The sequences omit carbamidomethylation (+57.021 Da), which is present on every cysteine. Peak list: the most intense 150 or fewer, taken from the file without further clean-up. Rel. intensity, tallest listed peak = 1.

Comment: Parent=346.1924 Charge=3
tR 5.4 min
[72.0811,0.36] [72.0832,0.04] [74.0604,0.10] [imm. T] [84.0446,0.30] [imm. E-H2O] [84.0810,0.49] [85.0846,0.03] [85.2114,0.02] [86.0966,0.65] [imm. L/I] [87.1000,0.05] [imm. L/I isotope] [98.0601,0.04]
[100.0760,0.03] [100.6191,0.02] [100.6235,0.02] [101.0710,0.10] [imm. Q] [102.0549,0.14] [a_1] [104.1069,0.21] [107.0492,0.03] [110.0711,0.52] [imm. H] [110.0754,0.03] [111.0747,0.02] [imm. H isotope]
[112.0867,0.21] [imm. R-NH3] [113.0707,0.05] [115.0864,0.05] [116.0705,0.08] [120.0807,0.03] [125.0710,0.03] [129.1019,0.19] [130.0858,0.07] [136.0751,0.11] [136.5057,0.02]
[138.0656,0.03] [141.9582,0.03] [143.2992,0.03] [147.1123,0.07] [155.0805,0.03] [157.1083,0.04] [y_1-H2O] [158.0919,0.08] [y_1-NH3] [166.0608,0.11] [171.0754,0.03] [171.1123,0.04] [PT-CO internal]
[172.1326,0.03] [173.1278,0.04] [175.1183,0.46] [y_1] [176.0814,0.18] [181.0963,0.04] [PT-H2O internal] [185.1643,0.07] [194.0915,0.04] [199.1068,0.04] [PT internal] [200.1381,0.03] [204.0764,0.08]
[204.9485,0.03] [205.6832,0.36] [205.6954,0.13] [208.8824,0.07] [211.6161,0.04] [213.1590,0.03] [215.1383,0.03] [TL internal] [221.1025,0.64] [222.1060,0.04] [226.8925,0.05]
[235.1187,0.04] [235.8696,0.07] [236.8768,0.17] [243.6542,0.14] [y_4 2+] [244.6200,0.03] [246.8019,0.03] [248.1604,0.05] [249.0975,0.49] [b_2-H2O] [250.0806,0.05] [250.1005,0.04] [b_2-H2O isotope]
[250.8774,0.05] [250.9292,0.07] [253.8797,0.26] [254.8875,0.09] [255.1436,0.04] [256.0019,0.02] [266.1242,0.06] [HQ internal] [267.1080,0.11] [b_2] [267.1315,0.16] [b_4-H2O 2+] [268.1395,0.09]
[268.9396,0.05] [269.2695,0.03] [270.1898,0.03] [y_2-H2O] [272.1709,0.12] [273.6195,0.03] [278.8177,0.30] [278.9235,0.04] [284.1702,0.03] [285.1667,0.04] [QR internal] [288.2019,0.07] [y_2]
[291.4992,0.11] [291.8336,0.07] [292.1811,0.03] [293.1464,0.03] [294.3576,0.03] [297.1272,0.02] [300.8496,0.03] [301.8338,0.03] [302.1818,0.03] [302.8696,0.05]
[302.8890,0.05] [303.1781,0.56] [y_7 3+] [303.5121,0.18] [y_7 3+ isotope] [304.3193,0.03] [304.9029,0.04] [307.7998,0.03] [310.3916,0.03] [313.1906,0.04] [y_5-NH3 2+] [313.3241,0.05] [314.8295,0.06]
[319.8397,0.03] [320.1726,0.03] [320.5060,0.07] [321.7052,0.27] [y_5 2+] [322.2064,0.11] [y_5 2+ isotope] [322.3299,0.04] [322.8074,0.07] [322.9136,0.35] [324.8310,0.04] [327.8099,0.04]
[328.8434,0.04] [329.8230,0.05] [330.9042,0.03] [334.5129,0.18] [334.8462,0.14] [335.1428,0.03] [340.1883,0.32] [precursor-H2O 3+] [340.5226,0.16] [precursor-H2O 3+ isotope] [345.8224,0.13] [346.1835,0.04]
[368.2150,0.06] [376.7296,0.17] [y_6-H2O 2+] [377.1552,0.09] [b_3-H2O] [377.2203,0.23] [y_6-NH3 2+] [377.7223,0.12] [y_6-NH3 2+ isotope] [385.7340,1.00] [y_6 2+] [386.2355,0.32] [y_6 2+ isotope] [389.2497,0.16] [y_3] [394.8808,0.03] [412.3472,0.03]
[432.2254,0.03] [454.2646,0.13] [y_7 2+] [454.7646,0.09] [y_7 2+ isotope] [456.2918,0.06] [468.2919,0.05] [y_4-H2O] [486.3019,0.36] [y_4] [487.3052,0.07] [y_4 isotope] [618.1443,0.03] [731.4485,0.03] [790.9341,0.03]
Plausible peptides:
  EHQRPTLR - confident, 99%
Modifications: none
Formula: C43H73N17O13
Share of listed intensity explained: 51%
Cleavages seen: 7 of 7
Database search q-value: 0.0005
Protein match: Calsequestrin-2 (Casq2, O09161)
Protein's organism: Mus musculus
Order taken from the database: none

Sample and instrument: The sample was taken from Mus musculus. Experimental condition: treatment: anti-MCCA antibody pull-down. The peptides result from digestion with trypsin. Measured on Q Exactive (HCD).